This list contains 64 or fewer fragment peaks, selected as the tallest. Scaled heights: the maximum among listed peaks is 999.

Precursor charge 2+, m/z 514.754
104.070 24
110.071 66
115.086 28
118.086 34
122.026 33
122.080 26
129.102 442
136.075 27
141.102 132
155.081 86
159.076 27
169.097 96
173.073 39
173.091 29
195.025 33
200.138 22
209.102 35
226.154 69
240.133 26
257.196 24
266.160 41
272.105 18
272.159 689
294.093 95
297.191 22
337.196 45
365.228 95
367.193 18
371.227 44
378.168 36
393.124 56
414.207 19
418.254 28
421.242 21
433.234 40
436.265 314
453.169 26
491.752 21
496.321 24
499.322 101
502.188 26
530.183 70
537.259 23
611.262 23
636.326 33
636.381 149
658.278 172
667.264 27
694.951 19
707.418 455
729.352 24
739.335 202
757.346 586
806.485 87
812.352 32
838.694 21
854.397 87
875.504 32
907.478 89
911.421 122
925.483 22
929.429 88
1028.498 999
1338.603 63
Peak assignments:
y1	118.086
b2	173.091
b3	272.159
b8	757.346
b9	854.397
b10	911.421
b2-H2O	155.081
b8-H2O	739.335
a8	729.352
prec	1028.498
immonium H	110.071
Sequence: TAVSHSSSPGV
ID confidence: 0.70
Competing matches: APAGSTGTGGPGV, probability 0.15
Observed mass: 1027.493 Da

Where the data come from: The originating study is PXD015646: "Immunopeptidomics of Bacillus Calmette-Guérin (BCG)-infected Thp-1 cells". Sample details: organism: Homo sapiens infected with Mycobacterium bovis BCG; strain: THP-1; material: macrophage-like cells (PMA-differentiated); treatment: infection with BCG-GFP; extract: HLA class I-bound peptides (W6/32 immunoprecipitation); fraction: pooled odd HPLC fractions. The peptides were measured without protease digestion. Run on Orbitrap Fusion Lumos.